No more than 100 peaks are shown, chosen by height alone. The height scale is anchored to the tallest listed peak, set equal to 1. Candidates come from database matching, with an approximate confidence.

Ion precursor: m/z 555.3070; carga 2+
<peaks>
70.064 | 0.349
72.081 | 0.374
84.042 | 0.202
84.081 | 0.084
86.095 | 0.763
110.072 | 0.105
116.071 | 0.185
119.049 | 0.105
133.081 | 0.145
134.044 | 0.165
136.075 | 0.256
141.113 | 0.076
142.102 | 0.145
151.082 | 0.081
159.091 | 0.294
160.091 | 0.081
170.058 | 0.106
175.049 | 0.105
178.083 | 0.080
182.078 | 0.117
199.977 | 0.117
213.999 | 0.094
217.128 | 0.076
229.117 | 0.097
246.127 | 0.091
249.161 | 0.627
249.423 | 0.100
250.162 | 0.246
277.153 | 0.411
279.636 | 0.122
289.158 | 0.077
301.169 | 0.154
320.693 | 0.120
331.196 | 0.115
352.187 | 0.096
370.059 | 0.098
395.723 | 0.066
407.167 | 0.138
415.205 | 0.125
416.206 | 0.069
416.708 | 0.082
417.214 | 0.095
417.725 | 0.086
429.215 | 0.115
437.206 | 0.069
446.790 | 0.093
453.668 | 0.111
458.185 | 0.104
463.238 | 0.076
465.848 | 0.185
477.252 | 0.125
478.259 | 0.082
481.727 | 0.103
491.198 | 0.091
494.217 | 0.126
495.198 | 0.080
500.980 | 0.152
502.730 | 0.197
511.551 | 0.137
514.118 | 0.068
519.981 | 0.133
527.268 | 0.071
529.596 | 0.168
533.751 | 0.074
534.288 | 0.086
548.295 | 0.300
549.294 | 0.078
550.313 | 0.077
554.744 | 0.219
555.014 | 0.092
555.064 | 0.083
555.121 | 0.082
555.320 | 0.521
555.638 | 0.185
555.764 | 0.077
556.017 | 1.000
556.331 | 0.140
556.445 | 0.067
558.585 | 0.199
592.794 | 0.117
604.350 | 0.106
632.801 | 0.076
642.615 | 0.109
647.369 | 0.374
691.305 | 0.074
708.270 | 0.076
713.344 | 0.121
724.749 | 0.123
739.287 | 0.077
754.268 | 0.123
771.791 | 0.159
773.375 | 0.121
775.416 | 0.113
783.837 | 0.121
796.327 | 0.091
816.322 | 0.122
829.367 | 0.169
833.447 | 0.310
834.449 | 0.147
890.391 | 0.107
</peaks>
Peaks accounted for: none made
Candidate: no reliable match
Observed mass: 1108.599 Da

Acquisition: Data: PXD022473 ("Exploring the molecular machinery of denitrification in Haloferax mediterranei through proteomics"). Species: Haloferax mediterranei ATCC 33500. Recorded for this sample: strain: R-4 (ATCC 33500); material: membrane fraction (detergent micelles); genotype: wild type; treatment: anaerobic with 50 mM nitrate (denitrifying); time: 6 days anaerobic incubation; medium: 20% salt water with 0.5% yeast extract; extract: Triton X-100 solubilised membrane proteins; method: reversed-phase peptide LC, positive ESI QTOF, Auto MS/MS. Enzyme: trypsin. Which fragmentation method? CID.